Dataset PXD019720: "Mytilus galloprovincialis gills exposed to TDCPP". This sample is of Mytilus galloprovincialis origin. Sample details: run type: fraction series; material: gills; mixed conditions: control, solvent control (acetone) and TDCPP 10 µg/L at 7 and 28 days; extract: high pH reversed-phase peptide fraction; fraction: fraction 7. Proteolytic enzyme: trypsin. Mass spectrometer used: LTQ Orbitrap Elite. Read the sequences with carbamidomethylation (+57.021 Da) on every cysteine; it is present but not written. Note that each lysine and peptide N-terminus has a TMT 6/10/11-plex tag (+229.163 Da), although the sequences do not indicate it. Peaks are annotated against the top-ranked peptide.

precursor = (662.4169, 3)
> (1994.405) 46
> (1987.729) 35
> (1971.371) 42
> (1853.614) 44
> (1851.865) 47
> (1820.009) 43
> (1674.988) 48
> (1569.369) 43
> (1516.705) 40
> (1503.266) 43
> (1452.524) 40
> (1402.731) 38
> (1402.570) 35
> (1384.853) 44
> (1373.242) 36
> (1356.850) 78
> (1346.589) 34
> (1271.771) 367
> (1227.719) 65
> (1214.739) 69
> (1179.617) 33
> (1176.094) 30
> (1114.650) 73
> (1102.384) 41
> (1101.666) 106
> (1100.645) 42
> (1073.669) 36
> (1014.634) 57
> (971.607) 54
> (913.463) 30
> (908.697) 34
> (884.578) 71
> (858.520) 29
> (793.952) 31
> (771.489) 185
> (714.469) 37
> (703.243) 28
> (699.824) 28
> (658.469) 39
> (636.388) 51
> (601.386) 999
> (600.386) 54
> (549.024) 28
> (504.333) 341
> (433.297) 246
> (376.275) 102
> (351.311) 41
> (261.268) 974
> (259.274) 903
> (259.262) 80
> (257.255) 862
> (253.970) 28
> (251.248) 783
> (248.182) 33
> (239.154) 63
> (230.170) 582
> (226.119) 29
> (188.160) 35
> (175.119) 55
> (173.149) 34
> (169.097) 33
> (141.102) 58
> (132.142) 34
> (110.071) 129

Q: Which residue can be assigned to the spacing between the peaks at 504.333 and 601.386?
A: gap=97.053; residue=proline (P); residue mass=97.053

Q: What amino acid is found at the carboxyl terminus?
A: Lysine [K].

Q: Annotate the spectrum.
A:
601.386 → y4
230.170 → cleaved tag
1271.771 → b8
504.333 → y3
433.297 → y2
771.489 → y6
1101.666 → b6
376.275 → y1
1356.850 → a9
884.578 → y7
1214.739 → b7
1014.634 → b5
971.607 → y8
636.388 → b8^2
1384.853 → b9
1100.645 → y9
658.469 → b2
714.469 → y5
1073.669 → a6
226.119 → internal PAG

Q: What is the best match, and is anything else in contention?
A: AKLNESLGLPAGK
Confidence in the match: very high, 99%